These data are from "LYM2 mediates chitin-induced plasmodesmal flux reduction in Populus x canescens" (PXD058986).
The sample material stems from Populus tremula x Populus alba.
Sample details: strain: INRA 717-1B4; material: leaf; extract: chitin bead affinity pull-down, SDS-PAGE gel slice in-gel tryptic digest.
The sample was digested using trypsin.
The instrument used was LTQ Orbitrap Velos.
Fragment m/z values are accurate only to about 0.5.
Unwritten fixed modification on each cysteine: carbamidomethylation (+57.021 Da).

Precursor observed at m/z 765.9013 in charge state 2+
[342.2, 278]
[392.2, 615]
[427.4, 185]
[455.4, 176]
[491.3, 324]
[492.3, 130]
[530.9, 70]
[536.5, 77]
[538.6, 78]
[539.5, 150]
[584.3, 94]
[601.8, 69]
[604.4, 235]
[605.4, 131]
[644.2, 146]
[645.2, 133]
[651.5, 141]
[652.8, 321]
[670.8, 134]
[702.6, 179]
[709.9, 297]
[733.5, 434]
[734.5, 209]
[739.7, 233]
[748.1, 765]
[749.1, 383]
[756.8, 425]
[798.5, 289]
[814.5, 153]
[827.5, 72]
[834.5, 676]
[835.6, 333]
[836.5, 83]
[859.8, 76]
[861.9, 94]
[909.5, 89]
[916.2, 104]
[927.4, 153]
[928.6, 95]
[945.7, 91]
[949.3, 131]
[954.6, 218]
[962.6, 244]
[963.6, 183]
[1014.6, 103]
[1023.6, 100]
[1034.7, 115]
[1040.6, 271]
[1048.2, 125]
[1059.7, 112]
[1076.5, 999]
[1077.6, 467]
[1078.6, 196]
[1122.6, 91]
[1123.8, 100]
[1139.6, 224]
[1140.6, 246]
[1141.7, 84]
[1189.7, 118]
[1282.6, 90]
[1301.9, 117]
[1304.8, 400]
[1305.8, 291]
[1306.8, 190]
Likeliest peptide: IIDINQTEIVCGR
Estimated confidence: confident, 99%
PTMs: only the fixed ones | Formula: C64H111N19O22S | Monoisotopic mass: 1529.7872 Da | Share of listed intensity explained: 60% | Cleavages seen: 9 of 12 | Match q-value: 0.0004 | Observed mass: 1529.788 Da | Stretches of unproven order: C11-R13
Fragment ions:
* 342.2 = b3+
* 392.2 = y3+
* 427.4 = a4+
* 455.4 = b4+
* 491.3 = y4+
* 492.3 = y4+ M+1
* 538.6 = y9++
* 604.4 = y5+
* 652.8 = y11++
* 733.5 = y6+
* 734.5 = y6+ M+1
* 756.8 = prec-H2O++
* 798.5 = b7+
* 834.5 = y7+
* 835.6 = y7+ M+1
* 909.5 = b8-H2O+
* 927.4 = b8+
* 962.6 = y8+
* 963.6 = y8+ M+1
* 1023.6 = b9-NH3+
* 1040.6 = b9+
* 1076.5 = y9+
* 1077.6 = y9+ M+1
* 1122.6 = b10-NH3+
* 1139.6 = b10+
* 1189.7 = y10+
* 1282.6 = b11-NH3+
* 1304.8 = y11+
* 1305.8 = y11+ M+1